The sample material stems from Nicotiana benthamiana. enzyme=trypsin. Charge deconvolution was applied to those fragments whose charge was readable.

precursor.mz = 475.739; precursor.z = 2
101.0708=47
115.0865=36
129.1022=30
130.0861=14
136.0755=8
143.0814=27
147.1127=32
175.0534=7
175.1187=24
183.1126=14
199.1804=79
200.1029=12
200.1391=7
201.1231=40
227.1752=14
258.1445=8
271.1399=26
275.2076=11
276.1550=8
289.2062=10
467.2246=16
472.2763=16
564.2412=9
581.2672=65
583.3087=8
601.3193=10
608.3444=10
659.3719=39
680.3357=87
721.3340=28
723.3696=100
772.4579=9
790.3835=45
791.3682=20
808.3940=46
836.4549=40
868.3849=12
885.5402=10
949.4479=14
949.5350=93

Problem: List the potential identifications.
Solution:
* AAQVNYER	0.99

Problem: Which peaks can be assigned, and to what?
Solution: 101.0708 imm. Q, 115.0865 a2, 136.0755 imm. Y, 143.0814 b2, 175.1187 y1, 271.1399 b3, 467.2246 y3, 564.2412 y4-NH3, 581.2672 y4, 680.3357 y5, 790.3835 y6-H2O, 791.3682 y6-NH3, 808.3940 y6

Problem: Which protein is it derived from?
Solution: Nuclear-pore anchor (LOC104243124, A0A1U7XX72, Nicotiana sylvestris), residues 1075 to 1082 (other genes whose proteins hold it: 4).

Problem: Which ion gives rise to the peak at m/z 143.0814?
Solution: The ion b2 accounts for m/z 143.0814: the first 2 residues (AA), charge 1+.

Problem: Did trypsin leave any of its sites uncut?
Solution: No site was missed.

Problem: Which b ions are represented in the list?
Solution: b2 and b3.